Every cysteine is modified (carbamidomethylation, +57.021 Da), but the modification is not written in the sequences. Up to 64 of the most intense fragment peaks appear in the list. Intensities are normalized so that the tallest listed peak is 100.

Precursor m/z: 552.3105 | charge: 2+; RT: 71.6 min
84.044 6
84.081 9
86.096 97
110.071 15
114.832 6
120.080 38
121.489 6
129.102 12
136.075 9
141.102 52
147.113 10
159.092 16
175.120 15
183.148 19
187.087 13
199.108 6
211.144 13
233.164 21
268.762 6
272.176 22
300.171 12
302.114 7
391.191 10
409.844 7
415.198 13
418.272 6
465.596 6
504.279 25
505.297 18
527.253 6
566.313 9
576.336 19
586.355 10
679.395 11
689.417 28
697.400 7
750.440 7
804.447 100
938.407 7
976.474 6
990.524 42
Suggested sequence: IWDLASGTLK
Match probability: 0.99
Mods: none | Formula: C51H82N12O15 | Mass error: +3.8 ppm | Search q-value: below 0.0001 | Taxon: Toxoplasma gondii | Residues whose order the peaks leave open: S6-L9
Peak annotations: 84.081 = imm(K-NH3) | 86.096 = imm(L/I) | 129.102 = y1-H2O | 147.113 = y1 | 159.092 = imm(W) | 272.176 = a2 | 300.171 = b2 | 302.114 = int(WD) | 415.198 = b3 | 505.297 = y5 | 576.336 = y6 | 689.417 = y7 | 804.447 = y8 | 990.524 = y9

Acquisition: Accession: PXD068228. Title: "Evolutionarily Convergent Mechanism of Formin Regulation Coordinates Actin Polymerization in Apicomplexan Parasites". Organism: Toxoplasma gondii ME49. The proteins had been digested by trypsin. Tandem mass spectra were obtained on Orbitrap Eclipse.